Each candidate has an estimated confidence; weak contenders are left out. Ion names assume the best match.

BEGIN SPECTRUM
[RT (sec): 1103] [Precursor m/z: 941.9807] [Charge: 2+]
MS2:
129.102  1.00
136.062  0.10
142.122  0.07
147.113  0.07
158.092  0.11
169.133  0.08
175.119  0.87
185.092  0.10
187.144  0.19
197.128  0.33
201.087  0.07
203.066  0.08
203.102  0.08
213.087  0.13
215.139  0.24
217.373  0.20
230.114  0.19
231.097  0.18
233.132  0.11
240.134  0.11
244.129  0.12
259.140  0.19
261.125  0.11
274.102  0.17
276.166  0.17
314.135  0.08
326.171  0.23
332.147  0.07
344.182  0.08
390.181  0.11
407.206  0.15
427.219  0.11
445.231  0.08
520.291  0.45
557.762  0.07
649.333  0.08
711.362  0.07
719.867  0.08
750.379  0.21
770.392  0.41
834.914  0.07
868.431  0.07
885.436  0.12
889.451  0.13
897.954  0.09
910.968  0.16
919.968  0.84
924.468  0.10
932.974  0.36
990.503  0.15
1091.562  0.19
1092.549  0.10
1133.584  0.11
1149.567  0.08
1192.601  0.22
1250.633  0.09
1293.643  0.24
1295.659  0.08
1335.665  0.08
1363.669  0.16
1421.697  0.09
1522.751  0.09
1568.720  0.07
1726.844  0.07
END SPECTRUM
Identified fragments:
- y1+, 175.119
- y2+, 276.166
- y3+, 407.206
- y4+, 520.291
- y5+, 649.333
- y6+, 750.379
- y12++, 719.867
- y13++, 770.392
- y14++, 834.914
- y15++, 885.436
- b2+, 215.139
- b3+, 344.182
- b4+, 445.231
- b10+, 1133.584
- b12+, 1363.669
- y1-NH3+, 158.092
- y2-NH3+, 259.140
- y3-NH3+, 390.181
- y7-NH3+, 889.451
- y8-NH3+, 990.503
- y9-NH3+, 1091.562
- y10-NH3+, 1192.601
- y11-NH3+, 1293.643
- y12-NH3+, 1421.697
- y12-NH3++, 711.362
- y13-NH3+, 1522.751
- b2-H2O+, 197.128
- b3-H2O+, 326.171
- b4-H2O+, 427.219
- a2+, 187.144
- a12+, 1335.665
- prec-H2O++, 932.974
- internal TT-H2O, 185.092
- internal TT, 203.102
- internal TE-H2O, 213.087
- internal TQ, 230.114
- internal TE, 231.097
- internal TET-H2O, 314.135
- internal TET, 332.147
Candidate sequences:
1) ITETQTTTTRTEIMTR (secure, 99%)
Modifications: none
Backbone bonds with an ion: 10 of 15
Neutral mass: 1881.947 Da
Order not fixed by the main ion series: Q5-R10

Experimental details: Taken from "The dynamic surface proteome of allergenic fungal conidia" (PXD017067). Sample conditions: organism: Alternaria alternata; material: resting conidia. Proteins were digested with trypsin. The measurements were made on Q Exactive.